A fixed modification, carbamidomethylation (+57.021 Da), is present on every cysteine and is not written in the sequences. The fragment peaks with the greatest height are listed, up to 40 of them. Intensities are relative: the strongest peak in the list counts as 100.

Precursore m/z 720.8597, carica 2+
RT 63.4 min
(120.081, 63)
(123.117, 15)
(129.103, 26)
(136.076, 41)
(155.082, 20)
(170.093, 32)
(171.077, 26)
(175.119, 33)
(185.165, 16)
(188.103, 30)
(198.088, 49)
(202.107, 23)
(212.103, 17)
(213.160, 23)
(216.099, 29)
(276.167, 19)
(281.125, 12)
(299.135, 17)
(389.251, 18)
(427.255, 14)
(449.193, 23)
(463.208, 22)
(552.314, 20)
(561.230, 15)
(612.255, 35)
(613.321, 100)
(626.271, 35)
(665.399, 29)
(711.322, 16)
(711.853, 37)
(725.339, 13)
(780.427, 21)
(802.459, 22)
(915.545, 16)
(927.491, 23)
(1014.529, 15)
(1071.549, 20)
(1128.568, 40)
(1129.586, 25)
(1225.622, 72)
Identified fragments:
175.119 y1
276.167 y2
389.251 y3
552.314 y4
665.399 y5
780.427 y6
927.491 y7
1014.529 y8
1071.549 y9
1128.568 y10
1225.622 y11
613.321 y11^2+
216.099 b2
198.088 b2-H2O
188.103 a2
711.853 prec-H2O^2+
155.082 PG internal
212.103 PGG internal
299.135 SPGG internal
561.230 PGGSFD internal
120.081 immonium F
136.076 immonium Y
Shortlist:
* QSPGGSFDLYITR (99%)
Chemical formula: C64H97N17O21
Calculated mass: 1439.7045 Da
Error: +0.2 ppm
Explained intensity: 65%
Bond coverage: 11 of 12
Source protein: Uncharacterized protein (Esi_0006_0077, D8LQF5)
Location: 150-162
Species: Ectocarpus siliculosus
Residues the ladder does not order: Q1-S2

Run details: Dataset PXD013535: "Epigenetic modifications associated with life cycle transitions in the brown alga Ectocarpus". The sample was obtained from Ectocarpus siliculosus. Experimental condition: strain: Ec32; material: histones from isolated nuclei; extract: acid-extracted histones, SDS-PAGE gel band, protease digest. Protease used: trypsin. Instrument = Q Exactive HF-X; fragmentation = HCD.